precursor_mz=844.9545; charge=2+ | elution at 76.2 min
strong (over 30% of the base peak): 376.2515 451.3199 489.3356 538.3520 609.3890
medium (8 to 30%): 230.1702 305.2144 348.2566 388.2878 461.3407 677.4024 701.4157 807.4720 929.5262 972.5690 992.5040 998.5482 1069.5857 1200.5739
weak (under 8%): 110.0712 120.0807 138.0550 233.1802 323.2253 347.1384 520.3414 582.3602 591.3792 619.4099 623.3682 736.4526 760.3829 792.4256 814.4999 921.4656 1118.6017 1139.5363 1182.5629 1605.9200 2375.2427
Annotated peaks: b2 489.3356; y2 538.3520; b1 376.2515; y3 609.3890; y1 451.3199; b6 929.5262; y8 1200.5739; tag ion 305.2144; b4 701.4157; a2 461.3407; a1 348.2566; y4 760.3829; y3-H2O 591.3792; y2-H2O 520.3414; b5 814.4999; y8-H2O 1182.5629
Peptide candidates: {"(tmtpro)-AIPDLDC(triox)ASK(tmtpro)": "fairly high, 90%"}
Elemental formula: C59[13C]14H123N13[15N]4O25S
Precursor mass error: -0.2 ppm
Intensity explained: 74%
Protein: SRC kinase signaling inhibitor 1 (Srcin1, Q9QXY2)
Location: 978-987
Organism: Rattus norvegicus
Neutral mass: 1687.894 Da

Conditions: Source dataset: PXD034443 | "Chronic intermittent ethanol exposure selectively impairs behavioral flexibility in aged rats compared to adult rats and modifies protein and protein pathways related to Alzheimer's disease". The sample derives from Rattus norvegicus. Recorded for this sample: material: hippocampus; time: young adult (8 weeks old at start); tmt mix: ethanol gavage and water gavage rats; fraction: 21. Enzyme: trypsin. For these measurements the instrument was Q Exactive HF.